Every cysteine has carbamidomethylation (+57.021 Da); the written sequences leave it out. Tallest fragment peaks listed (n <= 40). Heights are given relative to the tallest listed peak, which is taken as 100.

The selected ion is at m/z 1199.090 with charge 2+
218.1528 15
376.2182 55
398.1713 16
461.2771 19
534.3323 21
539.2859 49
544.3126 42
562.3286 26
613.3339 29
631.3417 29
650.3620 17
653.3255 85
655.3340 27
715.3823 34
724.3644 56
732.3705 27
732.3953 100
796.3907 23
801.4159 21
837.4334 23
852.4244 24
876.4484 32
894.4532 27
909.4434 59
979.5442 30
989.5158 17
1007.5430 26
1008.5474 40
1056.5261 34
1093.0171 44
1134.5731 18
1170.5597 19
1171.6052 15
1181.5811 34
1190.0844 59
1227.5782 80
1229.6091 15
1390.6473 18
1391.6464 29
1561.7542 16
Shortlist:
  VIFTTSTSGLYGNFGQANYSAAK [very high, 99%]
Mods: none
Molecular formula: C108H161N27O35
Explained intensity: 74%
Neutral mass: 2396.165 Da
Order taken from the database: V1-I2, F3-T4, S6-S8, S20-A21, A22-K23
Explained peaks: 732.3953 b7-H2O, 653.3255 y6, 1227.5782 y12, 1190.0844 prec-H2O 2+, 909.4434 y9, 724.3644 y7, 376.2182 y4, 539.2859 y5, 1093.0171 y21 2+, 544.3126 b5-H2O, 1056.5261 y10, 876.4484 b9-H2O, 979.5442 a10, 631.3417 b6-H2O, 1391.6464 y13 isotope, 894.4532 b9, 1007.5430 b10, 562.3286 b5, 852.4244 y8, 837.4334 b8, 534.3323 a5, 1170.5597 y11, 461.2771 b4, 1390.6473 y13, 218.1528 y2

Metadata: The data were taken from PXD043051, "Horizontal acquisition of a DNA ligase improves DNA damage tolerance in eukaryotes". The sample is from Adineta vaga. Conditions of this sample: material: whole animal soluble protein extract. Proteins were cut into peptides with trypsin. The instrument was timsTOF Pro.